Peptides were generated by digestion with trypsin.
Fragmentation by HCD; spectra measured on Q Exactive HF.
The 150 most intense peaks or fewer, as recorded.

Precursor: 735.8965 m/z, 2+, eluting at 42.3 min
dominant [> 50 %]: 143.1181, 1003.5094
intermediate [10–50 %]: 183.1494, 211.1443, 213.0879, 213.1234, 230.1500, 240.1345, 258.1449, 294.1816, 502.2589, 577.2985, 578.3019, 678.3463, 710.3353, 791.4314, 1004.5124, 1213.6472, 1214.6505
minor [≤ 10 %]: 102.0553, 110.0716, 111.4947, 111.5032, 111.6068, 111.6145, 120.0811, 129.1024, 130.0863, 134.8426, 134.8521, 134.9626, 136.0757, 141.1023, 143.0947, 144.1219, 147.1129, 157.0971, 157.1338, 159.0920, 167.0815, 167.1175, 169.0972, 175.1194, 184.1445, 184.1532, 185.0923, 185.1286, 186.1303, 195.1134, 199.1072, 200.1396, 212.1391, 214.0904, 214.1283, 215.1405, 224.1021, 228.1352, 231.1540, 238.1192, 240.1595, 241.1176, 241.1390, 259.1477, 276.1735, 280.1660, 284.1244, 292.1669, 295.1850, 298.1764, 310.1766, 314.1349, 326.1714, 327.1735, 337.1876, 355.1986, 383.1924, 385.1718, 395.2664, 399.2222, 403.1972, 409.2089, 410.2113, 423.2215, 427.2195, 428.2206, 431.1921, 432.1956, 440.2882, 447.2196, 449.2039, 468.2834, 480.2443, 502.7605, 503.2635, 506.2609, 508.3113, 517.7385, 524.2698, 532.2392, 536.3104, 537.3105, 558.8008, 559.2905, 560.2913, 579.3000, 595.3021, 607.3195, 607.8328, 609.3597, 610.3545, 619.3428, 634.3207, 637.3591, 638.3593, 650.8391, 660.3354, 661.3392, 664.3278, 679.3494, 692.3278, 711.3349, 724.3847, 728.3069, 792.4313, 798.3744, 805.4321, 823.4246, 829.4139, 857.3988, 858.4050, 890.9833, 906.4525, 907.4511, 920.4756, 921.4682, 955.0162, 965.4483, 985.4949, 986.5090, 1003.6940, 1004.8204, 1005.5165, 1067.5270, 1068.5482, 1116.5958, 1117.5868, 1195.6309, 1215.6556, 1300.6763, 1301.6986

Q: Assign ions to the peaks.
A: {"147.11": "y1 +K", "294.18": "y2 +F", "409.21": "y3 +D", "480.24": "y4 +A", "577.30": "y5 +P", "678.35": "y6 +T", "791.43": "y7 +I", "906.45": "y8 +D", "1003.51": "y9 +P", "502.26": "y9++", "1116.60": "y10 +L", "558.80": "y10++", "1213.65": "y11 +P", "1300.68": "y12 +S", "650.84": "y12++", "258.14": "b2 +[+57.0215]-IS", "355.20": "b3 +P", "468.28": "b4 +L", "129.10": "y1-H2O", "130.09": "y1-NH3", "276.17": "y2-H2O", "559.29": "y5-H2O", "660.34": "y6-H2O", "985.49": "y9-H2O", "1195.63": "y11-H2O", "240.13": "b2-H2O", "337.19": "b3-H2O", "143.12": "a1", "230.15": "a2", "440.29": "a4", "141.10": "int(PA-CO)", "157.10": "int(SP-CO)", "167.08": "int(SP-H2O)", "169.10": "int(PA)", "183.15": "int(PL-CO)", "185.09": "int(SP)", "199.11": "int(TP)", "211.14": "int(PL)", "213.09": "int(PD)", "215.14": "int(IT)", "280.17": "int(SPL-H2O)", "284.12": "int(PAD)", "298.18": "int(SPL)", "326.17": "int(LPD)", "385.17": "int(TPAD)", "423.22": "int(PLPD)", "427.22": "int(PDIT)", "431.19": "int(PADF)", "524.27": "int(PDITP)", "536.31": "int(PLPDI)", "637.36": "int(PLPDIT)", "120.08": "Imm-F", "144.12": "a1 isotope", "184.15": "int(PL-CO) isotope", "214.09": "int(PD) isotope", "231.15": "a2 isotope", "241.14": "b2-H2O isotope", "259.15": "b2 isotope", "295.19": "y2 isotope", "327.17": "int(LPD) isotope", "410.21": "y3 isotope", "428.22": "int(PDIT) isotope", "432.20": "int(PADF) isotope", "502.76": "y9++ isotope", "503.26": "y9++ 2nd isotope", "537.31": "int(PLPDI) isotope", "560.29": "y5-H2O isotope", "578.30": "y5 isotope", "579.30": "y5 2nd isotope", "638.36": "int(PLPDIT) isotope", "661.34": "y6-H2O isotope", "679.35": "y6 isotope", "792.43": "y7 isotope", "907.45": "y8 isotope", "1004.51": "y9 isotope", "1005.52": "y9 2nd isotope", "1214.65": "y11 isotope", "1215.66": "y11 2nd isotope"}

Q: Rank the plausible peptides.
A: [+57.0215]-ISPLPDITPADFK - 0.90

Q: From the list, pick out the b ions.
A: b2, b3 and b4.

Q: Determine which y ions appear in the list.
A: y1, y2, y3, y4, y5, y6, y7, y8, y9, y10, y11 and y12.

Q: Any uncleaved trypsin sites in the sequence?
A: There are none.

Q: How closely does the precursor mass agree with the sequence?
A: Error in ppm: +1.3 (calculated m/z 735.8956).